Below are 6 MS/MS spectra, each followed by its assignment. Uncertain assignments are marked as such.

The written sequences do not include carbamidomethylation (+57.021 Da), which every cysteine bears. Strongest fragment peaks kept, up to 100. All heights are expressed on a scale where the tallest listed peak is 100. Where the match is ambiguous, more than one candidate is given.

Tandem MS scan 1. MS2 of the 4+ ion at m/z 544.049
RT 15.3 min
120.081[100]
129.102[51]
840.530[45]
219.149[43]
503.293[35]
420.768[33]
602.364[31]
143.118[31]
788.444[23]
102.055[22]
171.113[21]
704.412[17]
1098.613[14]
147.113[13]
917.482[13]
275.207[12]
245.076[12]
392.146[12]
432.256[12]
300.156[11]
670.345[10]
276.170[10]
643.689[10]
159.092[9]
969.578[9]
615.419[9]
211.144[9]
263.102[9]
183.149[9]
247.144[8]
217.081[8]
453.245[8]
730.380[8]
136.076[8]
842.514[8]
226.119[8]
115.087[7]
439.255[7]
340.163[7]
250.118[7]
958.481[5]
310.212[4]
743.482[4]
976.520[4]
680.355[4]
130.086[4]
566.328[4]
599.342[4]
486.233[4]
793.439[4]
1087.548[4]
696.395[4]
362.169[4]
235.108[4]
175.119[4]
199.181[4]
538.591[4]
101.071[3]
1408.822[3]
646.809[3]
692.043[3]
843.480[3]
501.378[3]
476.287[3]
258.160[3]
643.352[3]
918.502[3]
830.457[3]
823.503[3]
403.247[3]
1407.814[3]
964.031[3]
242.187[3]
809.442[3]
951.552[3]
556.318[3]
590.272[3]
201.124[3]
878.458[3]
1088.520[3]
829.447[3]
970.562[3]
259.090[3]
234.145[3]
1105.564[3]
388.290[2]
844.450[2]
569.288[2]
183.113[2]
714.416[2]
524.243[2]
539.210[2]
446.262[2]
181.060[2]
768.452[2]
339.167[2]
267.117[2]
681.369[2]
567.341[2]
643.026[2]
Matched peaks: 599.342 (y(10)^2+), 1407.814 (y(12) +PL), 704.412 (y(12)^2+), 768.452 (y(13)^2+ +K), 964.031 (y(16)^2+ +DEF), 643.026 (y(16)^3+), 692.043 (y(17)^3+ +F), 247.144 (b(2) +VF), 362.169 (b(3) +D), 976.520 (b(8)), 951.552 (y(8)-H2O), 219.149 (a(2)), 101.071 (immonium Q), 102.055 (immonium E), 120.081 (immonium F), 1408.822 (y(12) isotope)
Peptide: VFDEFKPLVEEPQNLIKQ, moderate

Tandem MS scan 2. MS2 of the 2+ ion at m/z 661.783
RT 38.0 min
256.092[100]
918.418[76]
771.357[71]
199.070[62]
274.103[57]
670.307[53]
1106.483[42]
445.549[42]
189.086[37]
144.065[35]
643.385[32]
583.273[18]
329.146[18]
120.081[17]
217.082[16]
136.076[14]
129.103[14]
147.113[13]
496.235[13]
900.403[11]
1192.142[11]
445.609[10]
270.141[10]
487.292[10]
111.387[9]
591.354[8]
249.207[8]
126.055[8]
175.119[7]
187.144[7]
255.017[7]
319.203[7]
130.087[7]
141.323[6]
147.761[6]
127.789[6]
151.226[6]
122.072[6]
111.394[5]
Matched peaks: 147.113 (y(1) +K), 496.235 (y(4) +SFD), 583.273 (y(5) +S), 670.307 (y(6) +S), 771.357 (y(7) +T), 918.418 (y(8) +F), 1106.483 (y(10) +GM), 217.082 (b(2) +DT), 274.103 (b(3) +G), 129.103 (y(1)-H2O), 130.087 (y(1)-NH3), 900.403 (y(8)-H2O), 199.070 (b(2)-H2O), 256.092 (b(3)-H2O), 189.086 (a(2)), 120.081 (immonium F)
Peptide: DTGMFTSSSFDK, very high

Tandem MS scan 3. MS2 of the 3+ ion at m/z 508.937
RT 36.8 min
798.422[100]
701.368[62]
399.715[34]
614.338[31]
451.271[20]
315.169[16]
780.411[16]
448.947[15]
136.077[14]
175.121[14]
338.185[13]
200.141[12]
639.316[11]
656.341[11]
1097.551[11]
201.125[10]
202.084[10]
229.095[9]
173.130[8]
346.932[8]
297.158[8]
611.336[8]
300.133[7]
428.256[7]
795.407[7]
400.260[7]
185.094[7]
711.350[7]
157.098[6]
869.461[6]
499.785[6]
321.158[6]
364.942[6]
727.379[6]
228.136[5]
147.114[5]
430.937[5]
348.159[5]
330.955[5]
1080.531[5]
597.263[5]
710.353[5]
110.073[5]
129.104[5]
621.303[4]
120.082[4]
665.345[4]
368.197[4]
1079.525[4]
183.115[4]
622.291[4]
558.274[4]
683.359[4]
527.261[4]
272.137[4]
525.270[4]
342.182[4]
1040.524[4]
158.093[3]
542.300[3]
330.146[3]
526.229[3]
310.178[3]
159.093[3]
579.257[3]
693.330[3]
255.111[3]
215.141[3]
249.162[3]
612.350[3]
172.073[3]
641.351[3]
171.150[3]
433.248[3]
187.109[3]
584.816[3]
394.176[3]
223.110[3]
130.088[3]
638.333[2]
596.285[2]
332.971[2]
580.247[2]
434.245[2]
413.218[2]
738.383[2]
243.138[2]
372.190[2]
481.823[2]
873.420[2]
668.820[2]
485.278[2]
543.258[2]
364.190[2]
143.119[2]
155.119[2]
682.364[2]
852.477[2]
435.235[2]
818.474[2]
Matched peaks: 175.121 (y(1) +R), 338.185 (y(2) +Y), 451.271 (y(3) +I), 614.338 (y(4) +Y), 701.368 (y(5) +S), 798.422 (y(6) +P), 399.715 (y(6)^2+), 869.461 (y(7) +A), 435.235 (y(7)^2+), 1040.524 (y(9) +GN), 1097.551 (y(10) +G), 201.125 (b(2) +IS), 315.169 (b(3) +N), 428.256 (b(4) +I), 485.278 (b(5) +G), 542.300 (b(6) +G), 656.341 (b(7) +N), 727.379 (b(8) +A), 158.093 (y(1)-NH3), 321.158 (y(2)-NH3), 434.245 (y(3)-NH3), 683.359 (y(5)-H2O), 342.182 (y(5)-H2O^2+), 780.411 (y(6)-H2O), 1079.525 (y(10)-H2O), 1080.531 (y(10)-NH3), 183.115 (b(2)-H2O), 297.158 (b(3)-H2O), 525.270 (b(6)-NH3), 638.333 (b(7)-H2O), 639.316 (b(7)-NH3), 710.353 (b(8)-NH3), 173.130 (a(2)), 400.260 (a(4)), 157.098 (internal PS-CO), 172.073 (internal GN), 185.094 (internal PS), 200.141 (internal NI-CO), 202.084 (internal SN), 228.136 (internal NI), 229.095 (internal GGN), 300.133 (internal GGNA), 330.146 (internal PSY-H2O), 348.159 (internal PSY), 364.190 (internal SYI), 372.190 (internal SNIG), 136.077 (immonium Y)
Peptide: ISNIGGNAPSYIYR, very high

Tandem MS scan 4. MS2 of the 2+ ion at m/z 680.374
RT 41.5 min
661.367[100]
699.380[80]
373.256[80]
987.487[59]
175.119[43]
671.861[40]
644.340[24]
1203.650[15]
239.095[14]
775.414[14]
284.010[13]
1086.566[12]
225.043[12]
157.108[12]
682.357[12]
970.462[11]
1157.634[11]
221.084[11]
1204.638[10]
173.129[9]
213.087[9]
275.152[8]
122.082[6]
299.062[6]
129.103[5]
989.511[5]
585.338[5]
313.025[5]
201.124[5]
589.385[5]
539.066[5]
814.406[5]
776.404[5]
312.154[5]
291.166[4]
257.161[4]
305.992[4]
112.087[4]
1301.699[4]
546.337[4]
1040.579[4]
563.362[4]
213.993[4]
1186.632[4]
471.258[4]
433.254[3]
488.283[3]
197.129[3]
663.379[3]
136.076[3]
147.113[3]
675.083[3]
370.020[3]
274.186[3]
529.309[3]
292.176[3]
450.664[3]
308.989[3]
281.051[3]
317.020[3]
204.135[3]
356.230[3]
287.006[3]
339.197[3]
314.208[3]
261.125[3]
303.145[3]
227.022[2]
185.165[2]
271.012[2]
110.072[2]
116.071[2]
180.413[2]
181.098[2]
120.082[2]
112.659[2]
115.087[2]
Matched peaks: 175.119 (y(1) +R), 274.186 (y(2) +V), 373.256 (y(3) +V), 488.283 (y(4) +D), 585.338 (y(5) +P), 699.380 (y(6) +N), 814.406 (y(7) +D), 1040.579 (y(9) +LL), 1203.650 (y(10) +Y), 433.254 (b(3) +RYL), 546.337 (b(4) +L), 661.367 (b(5) +D), 775.414 (b(6) +N), 987.487 (b(8) +PD), 1086.566 (b(9) +V), 157.108 (y(1)-H2O), 257.161 (y(2)-NH3), 356.230 (y(3)-NH3), 471.258 (y(4)-NH3), 682.357 (y(6)-NH3), 1186.632 (y(10)-NH3), 303.145 (b(2)-NH3), 529.309 (b(4)-NH3), 644.340 (b(5)-NH3), 970.462 (b(8)-NH3), 292.176 (a(2)), 671.861 (precursor-NH3^2+), 213.087 (internal PD), 312.154 (internal PDV), 112.087 (immonium R-NH3), 136.076 (immonium Y)
Peptide: RYLLDNPDVVR, very high

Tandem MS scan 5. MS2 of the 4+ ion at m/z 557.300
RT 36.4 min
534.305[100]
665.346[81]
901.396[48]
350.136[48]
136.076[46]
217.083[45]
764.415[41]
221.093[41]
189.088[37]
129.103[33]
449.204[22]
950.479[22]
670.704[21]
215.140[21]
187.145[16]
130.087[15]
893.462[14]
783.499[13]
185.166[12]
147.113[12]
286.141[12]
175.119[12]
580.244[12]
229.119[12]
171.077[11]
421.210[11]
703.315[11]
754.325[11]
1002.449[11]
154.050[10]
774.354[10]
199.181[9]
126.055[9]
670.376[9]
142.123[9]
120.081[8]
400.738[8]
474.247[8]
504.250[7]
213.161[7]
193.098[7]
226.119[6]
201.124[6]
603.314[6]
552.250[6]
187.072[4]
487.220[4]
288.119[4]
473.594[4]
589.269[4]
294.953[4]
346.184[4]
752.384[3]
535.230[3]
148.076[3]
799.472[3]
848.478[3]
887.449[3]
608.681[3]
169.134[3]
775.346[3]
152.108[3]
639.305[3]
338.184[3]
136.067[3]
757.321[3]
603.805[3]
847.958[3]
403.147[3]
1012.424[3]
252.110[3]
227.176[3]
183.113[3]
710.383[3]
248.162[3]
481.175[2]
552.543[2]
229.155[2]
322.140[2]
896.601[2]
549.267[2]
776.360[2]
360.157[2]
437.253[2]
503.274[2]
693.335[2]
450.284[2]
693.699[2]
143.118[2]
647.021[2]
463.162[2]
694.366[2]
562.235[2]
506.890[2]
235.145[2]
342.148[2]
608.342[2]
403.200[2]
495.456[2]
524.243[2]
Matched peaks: 175.119 (y(1) +R), 338.184 (y(2) +Y), 437.253 (y(3) +V), 534.305 (y(4) +P), 665.346 (y(5) +M), 764.415 (y(6) +V), 893.462 (y(7) +E), 950.479 (y(8) +G), 286.141 (internal GEV), 342.148 (internal EVM-H2O), 350.136 (internal YGE), 360.157 (internal EVM), 449.204 (internal YGEV), 136.076 (immonium Y)
Peptide: RGSRSSLRGRYGEVMPVYR, high

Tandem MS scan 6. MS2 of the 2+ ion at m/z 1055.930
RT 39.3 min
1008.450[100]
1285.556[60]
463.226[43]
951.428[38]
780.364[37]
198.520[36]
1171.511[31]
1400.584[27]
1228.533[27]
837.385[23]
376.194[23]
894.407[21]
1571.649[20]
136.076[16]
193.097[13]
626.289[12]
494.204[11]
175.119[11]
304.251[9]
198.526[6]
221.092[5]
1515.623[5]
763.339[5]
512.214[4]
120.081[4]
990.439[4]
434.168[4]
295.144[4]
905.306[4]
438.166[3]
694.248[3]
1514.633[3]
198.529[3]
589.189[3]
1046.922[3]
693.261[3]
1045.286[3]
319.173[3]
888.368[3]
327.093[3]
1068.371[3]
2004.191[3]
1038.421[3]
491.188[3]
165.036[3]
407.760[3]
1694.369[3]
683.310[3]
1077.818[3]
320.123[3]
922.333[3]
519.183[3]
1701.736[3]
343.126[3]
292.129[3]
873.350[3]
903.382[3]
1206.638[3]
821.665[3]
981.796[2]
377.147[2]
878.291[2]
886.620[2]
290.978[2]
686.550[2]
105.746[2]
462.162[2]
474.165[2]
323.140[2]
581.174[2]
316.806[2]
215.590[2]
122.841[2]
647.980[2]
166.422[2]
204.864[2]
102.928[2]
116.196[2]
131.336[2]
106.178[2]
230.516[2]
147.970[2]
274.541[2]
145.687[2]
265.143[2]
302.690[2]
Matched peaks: 175.119 (y(1) +R), 319.173 (y(3) +GS), 376.194 (y(4) +G), 463.226 (y(5) +S), 626.289 (y(6) +Y), 683.310 (y(7) +G), 780.364 (y(8) +P), 837.385 (y(9) +G), 894.407 (y(10) +G), 951.428 (y(11) +G), 1008.450 (y(12) +G), 1171.511 (y(13) +Y), 1228.533 (y(14) +G), 1285.556 (y(15) +G), 1400.584 (y(16) +D), 1514.633 (y(17) +N), 1571.649 (y(18) +G), 888.368 (y(20)^2+ +GF), 221.092 (b(2) +GY), 763.339 (y(8)-NH3), 990.439 (y(12)-H2O), 693.261 (b(7)-H2O), 694.248 (b(7)-NH3), 922.333 (b(10)-H2O), 193.097 (a(2)), 1046.922 (precursor-H2O^2+), 320.123 (internal N(+0.98)GF), 377.147 (internal N(+0.98)GFG), 434.168 (internal FGND), 120.081 (immonium F), 136.076 (immonium Y)
Peptide: GYN(+0.98)GFGNDGGYGGGGPGYSGGSR, very high

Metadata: Species sampled: Homo sapiens. The method of fragmentation was HCD.